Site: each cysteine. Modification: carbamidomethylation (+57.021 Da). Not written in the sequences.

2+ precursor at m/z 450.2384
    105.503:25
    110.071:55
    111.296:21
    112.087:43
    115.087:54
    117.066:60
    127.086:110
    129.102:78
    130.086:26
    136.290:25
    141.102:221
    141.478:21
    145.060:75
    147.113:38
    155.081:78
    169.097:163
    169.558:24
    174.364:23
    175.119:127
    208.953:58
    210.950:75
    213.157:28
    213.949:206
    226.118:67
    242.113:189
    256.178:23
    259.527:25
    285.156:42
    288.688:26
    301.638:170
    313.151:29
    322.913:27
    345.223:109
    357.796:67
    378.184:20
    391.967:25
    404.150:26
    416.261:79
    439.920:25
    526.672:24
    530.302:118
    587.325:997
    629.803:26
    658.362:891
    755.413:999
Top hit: SGPAGNAGIR
Conf.: 99%
Chemical formula: C36H62N14O13; Monoisotopic mass: 898.4621 Da; Mass error: +0.2 ppm; Bonds covered: 7 of 9; Observed mass: 898.462 Da; Residues whose order the peaks leave open: S1-G2, G8-I9
Identified fragments: 755.413 (y8), 587.325 (y6), 658.362 (y7), 141.102 (int PA-CO), 242.113 (b3), 169.097 (int PA), 175.119 (y1), 530.302 (y5), 127.086 (int GP-CO), 345.223 (y3), 416.261 (y4), 155.081 (int GP), 145.060 (b2), 226.118 (int GPA), 117.066 (a2), 112.087 (immonium R-NH3), 285.156 (a4), 313.151 (b4)

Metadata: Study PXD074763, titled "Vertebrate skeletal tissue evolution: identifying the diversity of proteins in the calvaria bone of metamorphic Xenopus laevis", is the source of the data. Source organism: Xenopus laevis. Sample details: material: calvaria bone (frontoparietal); time: stage NF60 (metamorphic tadpole). Enzyme: trypsin. Acquisition instrument: Q Exactive HF-X. These are deconvoluted peaks, so an ion of higher charge, the precursor included, can appear at its 1+ m/z.